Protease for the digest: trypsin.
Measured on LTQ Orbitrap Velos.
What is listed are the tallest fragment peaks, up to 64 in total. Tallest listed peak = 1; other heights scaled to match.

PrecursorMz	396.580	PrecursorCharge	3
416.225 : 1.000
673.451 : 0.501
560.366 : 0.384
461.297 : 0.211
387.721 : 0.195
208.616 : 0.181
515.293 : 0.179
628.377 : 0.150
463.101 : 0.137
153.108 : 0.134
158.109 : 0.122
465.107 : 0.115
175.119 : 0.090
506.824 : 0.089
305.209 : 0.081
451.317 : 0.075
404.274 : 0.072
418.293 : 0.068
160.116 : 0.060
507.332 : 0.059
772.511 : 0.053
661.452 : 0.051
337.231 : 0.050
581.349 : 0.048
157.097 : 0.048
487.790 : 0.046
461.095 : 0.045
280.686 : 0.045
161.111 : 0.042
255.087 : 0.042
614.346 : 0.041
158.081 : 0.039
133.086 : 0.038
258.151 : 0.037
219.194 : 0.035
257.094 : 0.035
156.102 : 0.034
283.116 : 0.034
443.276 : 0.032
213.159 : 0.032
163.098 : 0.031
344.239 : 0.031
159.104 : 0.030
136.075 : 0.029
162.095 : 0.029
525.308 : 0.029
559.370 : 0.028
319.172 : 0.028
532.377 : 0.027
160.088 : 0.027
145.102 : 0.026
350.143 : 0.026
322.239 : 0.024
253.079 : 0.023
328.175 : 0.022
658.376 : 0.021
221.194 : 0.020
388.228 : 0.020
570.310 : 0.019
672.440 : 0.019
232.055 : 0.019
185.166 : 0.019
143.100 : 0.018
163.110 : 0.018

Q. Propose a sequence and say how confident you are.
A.
- [iTRAQ8plex]-VGVLVPSGR [0.90]

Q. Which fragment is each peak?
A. GV internal = 157.097, y3++ = 160.088, y1 = 175.119, VL-CO internal = 185.166, y4++ = 208.616, VL internal = 213.159, y5++ = 258.151, y3 = 319.172, b1 = 404.274, y4 = 416.225, b2 = 461.297, y5 = 515.293, a3 = 532.377, b3 = 560.366, y6 = 628.377, b4 = 673.451, b5 = 772.511

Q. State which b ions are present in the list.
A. b1, b2, b3, b4 and b5.